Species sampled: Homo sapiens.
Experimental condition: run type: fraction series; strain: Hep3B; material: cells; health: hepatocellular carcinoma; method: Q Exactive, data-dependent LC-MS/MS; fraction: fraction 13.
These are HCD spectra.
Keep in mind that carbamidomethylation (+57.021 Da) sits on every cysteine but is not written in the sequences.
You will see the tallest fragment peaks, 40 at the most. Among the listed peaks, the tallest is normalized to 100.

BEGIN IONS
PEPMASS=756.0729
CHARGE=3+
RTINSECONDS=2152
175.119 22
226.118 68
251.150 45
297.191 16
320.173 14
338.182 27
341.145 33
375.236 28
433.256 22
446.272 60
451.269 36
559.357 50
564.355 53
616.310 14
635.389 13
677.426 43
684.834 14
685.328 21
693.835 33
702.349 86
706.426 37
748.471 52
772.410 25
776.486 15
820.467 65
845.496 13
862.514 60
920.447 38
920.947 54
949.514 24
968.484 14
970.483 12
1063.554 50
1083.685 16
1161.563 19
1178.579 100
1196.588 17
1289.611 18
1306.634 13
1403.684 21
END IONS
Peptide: LHSIILANPQDNENFIATVR with an M+1 precursor (fairly confident, 90%)
Molecular formula: C100H161N29O31 | Explained intensity: 76% | From protein: High mobility group protein 20A (HMG20A, Q9NP66) | Position in protein: 320-339 | Organism: Homo sapiens | Measured neutral mass: 2265.197 Da (M+1 peak) | Stretches of unproven order: L1-H2, L6-A7, T18-V19
Peak labels:
1178.579: y10
702.349: y12(2+)
226.118: internal PQ
820.467: y7
446.272: y4
862.514: b8
564.355: b5
748.471: b7
559.357: y5
1063.554: y9
251.150: b2
706.426: y6
451.269: b4
693.835: y12-NH3(2+)
341.145: internal PQD
375.236: y3
338.182: b3
949.514: y8
175.119: y1
433.256: b4-H2O
1403.684: y12
1161.563: y10-NH3
1289.611: y11-NH3
320.173: b3-H2O
1306.634: y11